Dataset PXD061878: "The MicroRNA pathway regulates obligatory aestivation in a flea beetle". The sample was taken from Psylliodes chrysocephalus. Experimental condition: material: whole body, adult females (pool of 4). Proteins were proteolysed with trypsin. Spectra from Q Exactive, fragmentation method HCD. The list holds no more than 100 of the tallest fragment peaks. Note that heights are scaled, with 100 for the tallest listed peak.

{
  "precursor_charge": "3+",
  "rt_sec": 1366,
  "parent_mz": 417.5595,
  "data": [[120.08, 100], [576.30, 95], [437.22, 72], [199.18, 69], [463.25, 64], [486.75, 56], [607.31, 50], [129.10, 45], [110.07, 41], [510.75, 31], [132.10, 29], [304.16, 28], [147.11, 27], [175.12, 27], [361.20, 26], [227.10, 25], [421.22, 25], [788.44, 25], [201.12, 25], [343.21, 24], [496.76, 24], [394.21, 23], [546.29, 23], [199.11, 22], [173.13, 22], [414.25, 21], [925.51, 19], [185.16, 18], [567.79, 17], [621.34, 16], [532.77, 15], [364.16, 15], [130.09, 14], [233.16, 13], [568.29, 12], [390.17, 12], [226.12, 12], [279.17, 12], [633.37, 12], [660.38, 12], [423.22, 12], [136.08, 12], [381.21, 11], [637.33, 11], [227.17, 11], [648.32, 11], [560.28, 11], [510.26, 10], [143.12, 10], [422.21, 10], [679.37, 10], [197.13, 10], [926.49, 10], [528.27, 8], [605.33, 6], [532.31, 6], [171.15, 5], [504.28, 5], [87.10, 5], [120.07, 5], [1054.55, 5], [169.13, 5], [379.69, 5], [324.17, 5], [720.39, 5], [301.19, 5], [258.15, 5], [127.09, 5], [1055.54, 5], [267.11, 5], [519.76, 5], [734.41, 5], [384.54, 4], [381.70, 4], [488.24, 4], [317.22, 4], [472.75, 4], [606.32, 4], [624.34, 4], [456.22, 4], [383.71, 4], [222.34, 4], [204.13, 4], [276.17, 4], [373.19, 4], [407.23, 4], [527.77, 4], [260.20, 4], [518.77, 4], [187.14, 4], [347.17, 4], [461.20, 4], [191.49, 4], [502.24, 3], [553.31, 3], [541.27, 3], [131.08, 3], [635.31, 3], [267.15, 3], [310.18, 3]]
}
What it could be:
- VPEHQRPQFL 99%
PTMs: none
Formula: C57H87N17O15
Monoisotopic mass: 1249.6568 Da
Matched intensity: 35%
Bond coverage: 9 of 9
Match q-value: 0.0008
Protein match: ATP synthase subunit d, mitochondrial (PSYICH_LOCUS6147, A0A9P0CL57)
Species: Psylliodes chrysocephalus
Neutral mass: 1249.657 Da
Termini: one end was not made by the enzyme
Fragment ions: [(110.07, "imm. H"), (120.08, "imm. F"), (132.10, "y1"), (169.13, "a2"), (197.13, "b2"), (279.17, "y2"), (364.16, "internal-PEH"), (373.19, "internal-PQF"), (384.54, "y9+++"), (407.23, "y3"), (463.25, "y7++"), (486.75, "b8++"), (504.28, "y4"), (518.77, "y8-H2O++"), (527.77, "y8++"), (560.28, "b9++"), (567.79, "y9-NH3++"), (576.30, "y9++"), (648.32, "internal-PEHQR"), (660.38, "y5"), (788.44, "y6"), (925.51, "y7"), (1054.55, "y8")]